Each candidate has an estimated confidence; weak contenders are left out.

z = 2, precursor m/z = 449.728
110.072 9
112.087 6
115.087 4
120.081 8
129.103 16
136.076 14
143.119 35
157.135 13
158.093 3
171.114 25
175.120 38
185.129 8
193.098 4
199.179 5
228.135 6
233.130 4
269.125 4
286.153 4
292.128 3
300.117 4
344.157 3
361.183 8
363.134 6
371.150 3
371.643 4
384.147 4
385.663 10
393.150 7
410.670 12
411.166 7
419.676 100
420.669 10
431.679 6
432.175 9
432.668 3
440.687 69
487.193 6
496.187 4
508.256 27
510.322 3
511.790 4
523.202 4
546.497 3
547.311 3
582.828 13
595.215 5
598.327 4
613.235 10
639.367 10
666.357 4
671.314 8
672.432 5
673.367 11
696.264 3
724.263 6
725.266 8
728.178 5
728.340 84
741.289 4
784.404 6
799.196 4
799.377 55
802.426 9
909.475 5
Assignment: VAGYFGER, 0.99
Chemical formula: C41H59N11O12; Explained intensity: 41%; Backbone bonds with an ion: 6 of 7; Source protein: SGNH hydrolase-type esterase domain-containing protein (C3Y92_18760, A0A4P6HQT6); Position in protein: 281-288
Peaks accounted for:
110.072 9 unassigned
112.087 6 Imm-R-NH3
115.087 4 unassigned
120.081 8 Imm-F
129.103 16 unassigned
136.076 14 Imm-Y
143.119 35 a2
157.135 13 unassigned
158.093 3 y1-NH3
171.114 25 b2
175.120 38 y1
185.129 8 unassigned
193.098 4 unassigned
199.179 5 unassigned
228.135 6 b3
233.130 4 unassigned
269.125 4 unassigned
286.153 4 y2-H2O
292.128 3 int(AGY)
300.117 4 unassigned
344.157 3 y3-NH3
361.183 8 y3
363.134 6 unassigned
371.150 3 unassigned
371.643 4 unassigned
384.147 4 unassigned
385.663 10 unassigned
393.150 7 unassigned
410.670 12 unassigned
411.166 7 unassigned
419.676 100 unassigned
420.669 10 unassigned
431.679 6 unassigned
432.175 9 unassigned
432.668 3 unassigned
440.687 69 unassigned
487.193 6 unassigned
496.187 4 unassigned
508.256 27 y4
510.322 3 unassigned
511.790 4 unassigned
523.202 4 unassigned
546.497 3 unassigned
547.311 3 unassigned
582.828 13 unassigned
595.215 5 unassigned
598.327 4 unassigned
613.235 10 unassigned
639.367 10 unassigned
666.357 4 unassigned
671.314 8 y5
672.432 5 unassigned
673.367 11 unassigned
696.264 3 unassigned
724.263 6 unassigned
725.266 8 unassigned
728.178 5 unassigned
728.340 84 y6
741.289 4 unassigned
784.404 6 unassigned
799.196 4 unassigned
799.377 55 y7
802.426 9 unassigned
909.475 5 unassigned

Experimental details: The sample: material: cells; genotype: wild type; treatment: electron donor: ethanol; dose: 20 mM; medium: sulfate basal medium with cobalt and vitamin B12; time: mid-exponential phase. The protein sample was treated with trypsin for digestion. Mass spectrometer Orbitrap Exploris 480, fragmentation HCD.